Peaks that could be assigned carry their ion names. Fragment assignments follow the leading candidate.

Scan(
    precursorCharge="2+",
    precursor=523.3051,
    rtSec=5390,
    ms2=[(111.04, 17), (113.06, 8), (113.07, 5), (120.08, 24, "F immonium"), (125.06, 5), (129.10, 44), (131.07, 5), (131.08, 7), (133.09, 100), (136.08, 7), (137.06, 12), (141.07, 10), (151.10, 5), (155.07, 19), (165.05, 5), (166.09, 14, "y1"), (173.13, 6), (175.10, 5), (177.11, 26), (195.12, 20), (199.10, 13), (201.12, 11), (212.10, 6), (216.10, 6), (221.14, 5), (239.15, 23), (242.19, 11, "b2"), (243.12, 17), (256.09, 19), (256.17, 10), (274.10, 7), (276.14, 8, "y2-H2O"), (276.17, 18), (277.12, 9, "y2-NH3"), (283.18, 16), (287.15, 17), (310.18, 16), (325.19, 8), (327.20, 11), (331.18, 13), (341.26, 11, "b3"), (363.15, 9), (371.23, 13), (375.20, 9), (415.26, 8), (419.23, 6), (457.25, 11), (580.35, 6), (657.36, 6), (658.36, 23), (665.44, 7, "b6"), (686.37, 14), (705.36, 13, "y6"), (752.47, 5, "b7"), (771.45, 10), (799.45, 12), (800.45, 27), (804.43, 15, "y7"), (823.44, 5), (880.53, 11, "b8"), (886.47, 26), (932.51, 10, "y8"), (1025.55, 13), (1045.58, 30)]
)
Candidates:
1. IKVPNLSQF	90%
Formula: C49H80N12O13
Theoretical neutral mass: 1044.5968 Da
Precursor mass error: -1.1 ppm
Share of listed intensity explained: 16%
Bond coverage: 6 of 8
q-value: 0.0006
Protein's organism: Homo sapiens
Measured neutral mass: 1044.596 Da
Order taken from the database: P4-L6

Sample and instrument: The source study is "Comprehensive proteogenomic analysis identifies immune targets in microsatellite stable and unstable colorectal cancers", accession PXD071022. Source organism: Homo sapiens. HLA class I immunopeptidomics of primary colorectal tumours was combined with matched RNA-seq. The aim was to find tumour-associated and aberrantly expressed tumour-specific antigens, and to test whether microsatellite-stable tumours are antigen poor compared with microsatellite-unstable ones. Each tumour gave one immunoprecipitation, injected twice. The sample: material: primary tumor tissue (colon); clinical group: colorectal adenocarcinoma; extract: HLA class I peptides (W6/32 immunoprecipitation). Protease treatment was omitted before the peptides were measured. For these measurements the instrument was Orbitrap Ascend.